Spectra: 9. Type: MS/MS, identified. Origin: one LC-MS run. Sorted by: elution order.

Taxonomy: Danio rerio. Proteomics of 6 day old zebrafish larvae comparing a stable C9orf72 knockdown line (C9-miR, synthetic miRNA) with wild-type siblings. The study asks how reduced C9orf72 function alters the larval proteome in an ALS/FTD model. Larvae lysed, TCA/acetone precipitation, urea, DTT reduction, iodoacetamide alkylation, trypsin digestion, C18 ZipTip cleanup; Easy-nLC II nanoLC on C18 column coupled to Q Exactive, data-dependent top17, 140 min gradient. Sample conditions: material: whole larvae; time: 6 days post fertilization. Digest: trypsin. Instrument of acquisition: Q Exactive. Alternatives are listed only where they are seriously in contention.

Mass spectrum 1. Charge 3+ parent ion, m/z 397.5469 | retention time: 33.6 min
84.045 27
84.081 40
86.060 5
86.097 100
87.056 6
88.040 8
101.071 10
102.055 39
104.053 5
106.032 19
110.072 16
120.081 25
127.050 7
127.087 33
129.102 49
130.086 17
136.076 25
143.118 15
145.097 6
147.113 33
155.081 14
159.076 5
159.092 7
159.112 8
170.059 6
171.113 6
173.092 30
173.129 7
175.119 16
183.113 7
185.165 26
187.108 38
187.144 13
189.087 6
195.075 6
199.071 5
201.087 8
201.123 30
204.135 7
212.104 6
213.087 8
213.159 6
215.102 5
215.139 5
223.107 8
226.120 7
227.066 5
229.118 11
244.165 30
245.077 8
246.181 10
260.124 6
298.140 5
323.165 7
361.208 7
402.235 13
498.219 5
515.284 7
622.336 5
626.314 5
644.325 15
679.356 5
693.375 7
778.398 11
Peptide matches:
  AEVITDKETGK: fairly high
Annotation:
y1 +K	147.113
y2 +G	204.135
y7	778.398
b2 +AE	201.087
y1-18	129.102
y1-17	130.086
y2-17	187.108
a2	173.092
imm. E-18	84.045
imm. K-17	84.081
imm. L/I	86.097
imm. D	88.040
imm. E	102.055

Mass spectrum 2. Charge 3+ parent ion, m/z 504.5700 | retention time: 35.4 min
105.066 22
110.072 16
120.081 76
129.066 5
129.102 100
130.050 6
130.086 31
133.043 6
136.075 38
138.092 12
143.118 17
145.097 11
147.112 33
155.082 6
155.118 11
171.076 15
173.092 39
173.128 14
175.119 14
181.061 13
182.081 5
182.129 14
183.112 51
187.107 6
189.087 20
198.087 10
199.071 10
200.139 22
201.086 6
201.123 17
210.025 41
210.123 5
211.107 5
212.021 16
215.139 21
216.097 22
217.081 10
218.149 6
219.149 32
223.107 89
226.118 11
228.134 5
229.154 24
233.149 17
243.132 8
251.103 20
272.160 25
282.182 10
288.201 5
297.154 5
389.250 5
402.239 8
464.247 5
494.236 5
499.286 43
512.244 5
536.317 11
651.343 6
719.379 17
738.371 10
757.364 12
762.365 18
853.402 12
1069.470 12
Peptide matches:
  QVSQSEDSDFNKK: high
Annotation:
y1 +K	147.112
y3 +NK	389.250
y4 +F	536.317
y5 +D	651.343
y6 +S	738.371
y7 +D	853.402
y9 +SE	1069.470
b2 +QV	228.134
y1-18	129.102
y1-17	130.086
b2-18	210.123
b2-17	211.107
b3-18	297.154
b5-18	512.244
a2	200.139
imm. F	120.081

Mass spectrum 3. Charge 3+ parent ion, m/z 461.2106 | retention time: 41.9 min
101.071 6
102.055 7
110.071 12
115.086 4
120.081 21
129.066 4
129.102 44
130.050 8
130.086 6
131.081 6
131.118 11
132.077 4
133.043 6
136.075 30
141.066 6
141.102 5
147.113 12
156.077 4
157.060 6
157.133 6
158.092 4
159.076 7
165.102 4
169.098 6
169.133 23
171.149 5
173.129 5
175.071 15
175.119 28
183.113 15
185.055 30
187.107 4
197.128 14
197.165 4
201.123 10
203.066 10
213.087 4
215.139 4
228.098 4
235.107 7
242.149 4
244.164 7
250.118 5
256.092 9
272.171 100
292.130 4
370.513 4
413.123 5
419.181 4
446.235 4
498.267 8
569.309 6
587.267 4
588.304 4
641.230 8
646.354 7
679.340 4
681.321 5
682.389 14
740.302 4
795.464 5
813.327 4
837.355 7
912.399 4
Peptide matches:
  DSAPVVEC(+57.02)HDPR: fairly high
Annotation:
y1 +R	175.119
y2 +P	272.171
y6	813.327
y7 +V	912.399
b2 +DS	203.066
y1-17	158.092
b2-18	185.055
b3-18	256.092
a2	175.071
int(C(+57.02)HD)	413.123
imm. E	102.055
imm. H	110.071
imm. C(cam)	133.043

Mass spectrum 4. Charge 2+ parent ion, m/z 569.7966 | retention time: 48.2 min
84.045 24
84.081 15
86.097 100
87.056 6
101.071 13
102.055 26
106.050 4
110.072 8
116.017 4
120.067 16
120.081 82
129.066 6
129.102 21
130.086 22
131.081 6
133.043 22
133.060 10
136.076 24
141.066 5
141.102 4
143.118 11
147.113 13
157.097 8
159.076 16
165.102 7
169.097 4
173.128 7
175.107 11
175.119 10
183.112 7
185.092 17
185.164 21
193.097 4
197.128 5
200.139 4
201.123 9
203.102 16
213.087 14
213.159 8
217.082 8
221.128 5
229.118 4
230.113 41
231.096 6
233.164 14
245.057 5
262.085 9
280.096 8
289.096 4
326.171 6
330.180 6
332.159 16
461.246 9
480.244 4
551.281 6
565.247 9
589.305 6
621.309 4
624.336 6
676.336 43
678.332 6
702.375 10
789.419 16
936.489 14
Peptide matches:
  TTFISQGTQR: high
Annotation:
y1 +R	175.119
y4 +GTQ	461.246
y5 +Q	589.305
y6 +S	676.336
y7 +I	789.419
y8 +F	936.489
b2 +TT	203.102
b2-18	185.092
b3-18	332.159
a2	175.107
imm. Q-17	84.045
imm. L/I	86.097
imm. Q	101.071
imm. F	120.081

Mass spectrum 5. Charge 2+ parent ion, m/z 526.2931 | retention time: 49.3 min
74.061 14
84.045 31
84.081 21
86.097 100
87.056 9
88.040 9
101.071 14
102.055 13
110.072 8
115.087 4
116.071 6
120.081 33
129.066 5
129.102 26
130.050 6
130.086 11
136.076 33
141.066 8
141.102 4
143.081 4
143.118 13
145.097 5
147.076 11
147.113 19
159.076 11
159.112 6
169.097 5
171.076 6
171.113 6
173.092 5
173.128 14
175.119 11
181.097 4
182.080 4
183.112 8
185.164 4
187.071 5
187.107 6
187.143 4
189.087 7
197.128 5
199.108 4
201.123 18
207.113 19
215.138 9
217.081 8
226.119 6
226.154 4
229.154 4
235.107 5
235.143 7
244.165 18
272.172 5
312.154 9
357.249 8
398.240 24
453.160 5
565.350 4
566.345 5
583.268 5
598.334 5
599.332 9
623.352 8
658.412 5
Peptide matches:
  ISEVPQPPGK: fairly high
Annotation:
y1 +K	147.113
y4 +PPG	398.240
y6 +PQ	623.352
b2 +IS	201.123
y1-18	129.102
y1-17	130.086
y2-17	187.107
b2-18	183.112
b3-18	312.154
a2	173.128
imm. E-18	84.045
imm. K-17	84.081
imm. L/I	86.097
imm. Q	101.071
imm. E	102.055

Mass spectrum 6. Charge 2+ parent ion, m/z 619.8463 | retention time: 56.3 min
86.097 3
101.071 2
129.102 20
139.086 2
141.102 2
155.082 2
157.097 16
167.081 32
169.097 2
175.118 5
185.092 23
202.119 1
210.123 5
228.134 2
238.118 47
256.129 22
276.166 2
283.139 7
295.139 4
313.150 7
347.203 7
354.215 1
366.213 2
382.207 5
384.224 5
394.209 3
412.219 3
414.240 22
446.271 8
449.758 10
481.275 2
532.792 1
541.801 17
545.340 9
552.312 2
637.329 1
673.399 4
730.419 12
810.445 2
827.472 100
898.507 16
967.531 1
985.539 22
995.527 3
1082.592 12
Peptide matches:
  GVPSAPGQVVATR: high
Annotation:
y1 +R	175.118
y2 +T	276.166
y3 +A	347.203
y4 +V	446.271
y5 +V	545.340
y6 +Q	673.399
y7 +G	730.419
y8 +P	827.472
y8(2+)	414.240
y9 +A	898.507
y9(2+)	449.758
y10 +S	985.539
y11 +P	1082.592
y11(2+)	541.801
b2 +GV	157.097
b5 +PSA	412.219
y8-17	810.445
y10-18	967.531
y11-18(2+)	532.792
b2-18	139.086
b5-18	394.209
a2	129.102
a5	384.224
int(AP-28)	141.102
int(PG)	155.082
int(PS-18)	167.081
int(AP)	169.097
int(PS)	185.092
int(QV)	228.134
int(PSA-18)	238.118
int(PSA)	256.129
int(PGQ)	283.139
int(SAPG)	313.150
int(PGQV)	382.207
int(PGQVV)	481.275
int(PGQVVA)	552.312
imm. Q	101.071

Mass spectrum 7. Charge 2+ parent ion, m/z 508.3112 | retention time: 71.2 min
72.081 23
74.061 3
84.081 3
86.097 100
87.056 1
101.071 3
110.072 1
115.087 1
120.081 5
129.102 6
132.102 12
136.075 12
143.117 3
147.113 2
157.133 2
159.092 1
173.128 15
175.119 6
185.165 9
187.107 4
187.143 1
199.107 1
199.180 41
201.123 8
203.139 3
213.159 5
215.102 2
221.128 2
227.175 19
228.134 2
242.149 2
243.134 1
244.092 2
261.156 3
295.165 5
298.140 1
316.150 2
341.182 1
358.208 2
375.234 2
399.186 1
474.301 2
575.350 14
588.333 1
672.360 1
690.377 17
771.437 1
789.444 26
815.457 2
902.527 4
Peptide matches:
  LLVDTVTVR: high
Annotation:
y1 +R	175.119
y3 +TV	375.234
y4 +V	474.301
y5 +T	575.350
y6 +D	690.377
y7 +V	789.444
y8 +L	902.527
b2 +LL	227.175
y3-17	358.208
y6-18	672.360
y7-18	771.437
a2	199.180
int(TV-28)	173.128
int(LV-28)	185.165
int(VD-28)	187.107
int(TV)	201.123
int(LV)	213.159
int(VD)	215.102
int(VDT-18)	298.140
int(VDT)	316.150
imm. V	72.081
imm. T	74.061
imm. L/I	86.097

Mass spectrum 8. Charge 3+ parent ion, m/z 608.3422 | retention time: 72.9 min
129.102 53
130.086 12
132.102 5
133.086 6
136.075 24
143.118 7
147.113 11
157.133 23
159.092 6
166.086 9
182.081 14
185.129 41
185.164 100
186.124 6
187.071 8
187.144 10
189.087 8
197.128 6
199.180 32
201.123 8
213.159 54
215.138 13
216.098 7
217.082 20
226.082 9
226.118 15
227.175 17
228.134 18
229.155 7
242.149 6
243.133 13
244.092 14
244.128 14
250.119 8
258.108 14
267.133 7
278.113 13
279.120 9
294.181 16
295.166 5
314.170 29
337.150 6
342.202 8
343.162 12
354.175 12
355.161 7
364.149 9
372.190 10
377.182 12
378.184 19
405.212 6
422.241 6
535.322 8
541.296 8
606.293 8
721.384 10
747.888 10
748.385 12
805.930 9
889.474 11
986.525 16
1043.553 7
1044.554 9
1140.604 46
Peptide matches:
  VLVQDKPGPPAGEIQFK: high
Annotation:
y1 +K	147.113
y2 +F	294.181
y3 +Q	422.241
y4 +I	535.322
y6 +GE	721.384
y8 +PA	889.474
y9 +P	986.525
y10 +G	1043.553
y11 +P	1140.604
y15(2+)	805.930
b2 +VL	213.159
b6(2+)	342.202
y1-18	129.102
y1-17	130.086
y3-17	405.212
y14-17(2+)	747.888
a2	185.164
int(PAG)	226.118
int(AGE)	258.108
int(VQD)	343.162
int(PAGE)	355.161
int(QDK)	372.190
y14-17(2+) isotope	748.385
y10 isotope	1044.554

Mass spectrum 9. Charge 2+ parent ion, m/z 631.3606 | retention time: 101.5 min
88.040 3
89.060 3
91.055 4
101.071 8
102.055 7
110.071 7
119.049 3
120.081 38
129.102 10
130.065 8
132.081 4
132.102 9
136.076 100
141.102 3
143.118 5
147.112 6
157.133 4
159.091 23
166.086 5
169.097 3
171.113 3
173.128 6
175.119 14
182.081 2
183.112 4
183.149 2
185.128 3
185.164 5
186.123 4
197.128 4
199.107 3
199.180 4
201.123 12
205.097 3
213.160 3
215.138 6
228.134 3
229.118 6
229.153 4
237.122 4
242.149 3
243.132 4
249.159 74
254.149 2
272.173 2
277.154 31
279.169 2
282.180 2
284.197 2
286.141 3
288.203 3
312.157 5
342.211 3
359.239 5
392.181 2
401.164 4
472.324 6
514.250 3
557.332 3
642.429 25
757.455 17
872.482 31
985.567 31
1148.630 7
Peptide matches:
  IYIDDGLLALR: high
Annotation:
y1 +R	175.119
y2 +L	288.203
y3 +A	359.239
y4 +L	472.324
y6 +GL	642.429
y7 +D	757.455
y8 +D	872.482
y9 +I	985.567
y10 +Y	1148.630
b2 +IY	277.154
y3-17	342.211
a2	249.159
int(GL-28)	143.118
int(LA-28)	157.133
int(GL)	171.113
int(LA)	185.128
int(ID-28)	201.123
int(ID)	229.118
int(GLL)	284.197
int(DGL)	286.141
int(YID)	392.181
int(IDDG)	401.164
imm. D	88.040
imm. Y	136.076